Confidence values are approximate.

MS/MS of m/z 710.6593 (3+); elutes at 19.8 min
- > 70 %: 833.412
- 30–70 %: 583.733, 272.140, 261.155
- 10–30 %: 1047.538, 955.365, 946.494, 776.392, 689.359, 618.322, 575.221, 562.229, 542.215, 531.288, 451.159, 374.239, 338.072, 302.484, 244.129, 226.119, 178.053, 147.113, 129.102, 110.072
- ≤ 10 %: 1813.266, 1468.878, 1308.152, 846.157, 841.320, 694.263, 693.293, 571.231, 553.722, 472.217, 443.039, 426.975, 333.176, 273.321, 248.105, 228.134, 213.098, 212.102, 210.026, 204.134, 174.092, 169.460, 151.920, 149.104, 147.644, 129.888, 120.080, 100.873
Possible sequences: {"[Carbamyl]-SSSDHHFNQTIGSASPSTAR": 0.80}
Precursor neutral mass: 2128.956 Da
Marked peaks: 110.072 = imm(H) | 120.080 = imm(F) | 531.288 = y(5) | 542.215 = b(9)(2+) | 583.733 = b(10)-H2O(2+) | 618.322 = y(6) | 689.359 = y(7) | 694.263 = b(6) | 776.392 = y(8) | 833.412 = y(9) | 841.320 = b(7) | 946.494 = y(10) | 955.365 = b(8) | 1047.538 = y(11)

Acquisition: The specimen is from Homo sapiens. Experimental condition: material: skin epidermis. The peptides result from digestion with trypsin. The fragmentation method was HCD, and the measurements were made on Q Exactive.